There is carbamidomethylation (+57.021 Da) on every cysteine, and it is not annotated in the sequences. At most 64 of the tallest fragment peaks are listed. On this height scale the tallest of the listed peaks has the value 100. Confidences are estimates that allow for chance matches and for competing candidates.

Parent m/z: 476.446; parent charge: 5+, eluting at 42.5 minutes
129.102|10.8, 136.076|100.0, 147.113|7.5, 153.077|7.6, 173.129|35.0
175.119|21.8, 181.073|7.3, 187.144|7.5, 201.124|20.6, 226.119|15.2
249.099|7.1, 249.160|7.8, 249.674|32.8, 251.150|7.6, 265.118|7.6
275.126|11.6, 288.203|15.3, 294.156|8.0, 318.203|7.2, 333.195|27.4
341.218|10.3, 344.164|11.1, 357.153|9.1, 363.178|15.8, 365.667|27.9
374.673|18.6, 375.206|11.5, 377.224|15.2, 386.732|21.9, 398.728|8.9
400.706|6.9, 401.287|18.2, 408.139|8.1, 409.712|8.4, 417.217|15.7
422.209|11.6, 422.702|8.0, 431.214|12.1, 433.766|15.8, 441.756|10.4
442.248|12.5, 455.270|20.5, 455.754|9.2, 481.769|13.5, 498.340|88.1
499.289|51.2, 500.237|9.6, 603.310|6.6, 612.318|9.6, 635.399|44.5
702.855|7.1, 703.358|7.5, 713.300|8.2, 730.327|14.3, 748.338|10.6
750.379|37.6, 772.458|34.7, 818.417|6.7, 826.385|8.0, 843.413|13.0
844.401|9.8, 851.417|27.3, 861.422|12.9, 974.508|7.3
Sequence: [Carbamyl]-HLEHSTIIYEDPQHHPLLR
Conf.: 99%
Theoretical neutral mass: 2377.1927 Da; Explained intensity: 65%; Protein's organism: Homo sapiens; Neutral mass: 2377.194 Da; Residues whose order the peaks leave open: E3-T6, Y9-D11, P12-Q13
Explained peaks: 136.076 [imm(Y)], 498.340 [y4], 499.289 [y8++], 635.399 [y5], 772.458 [y6], 249.674 [y4++], 365.667 [b6-H2O++], 333.195 [y8+++], 386.732 [y6++], 175.119 [y1], 374.673 [b6++], 401.287 [y3], 363.178 [int(PQH)], 288.203 [y2], 226.119 [int(PQ)], 730.327 [b6-H2O], 843.413 [b7-H2O], 861.422 [b7], 442.248 [y7-NH3++], 431.214 [b7++], 275.126 [int(HH)], 422.209 [b7-H2O++], 748.338 [b6], 612.318 [y10-H2O++], 500.237 [int(PQHH)], 408.139 [int(YED)], 294.156 [b2], 153.077 [a1], 703.358 [y11++ 13C], 181.073 [b1], 974.508 [b8], 318.203 [y5++], 702.855 [y11++]

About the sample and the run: This sample is of Homo sapiens origin. The proteins were cleaved with trypsin. Fragmentation by HCD.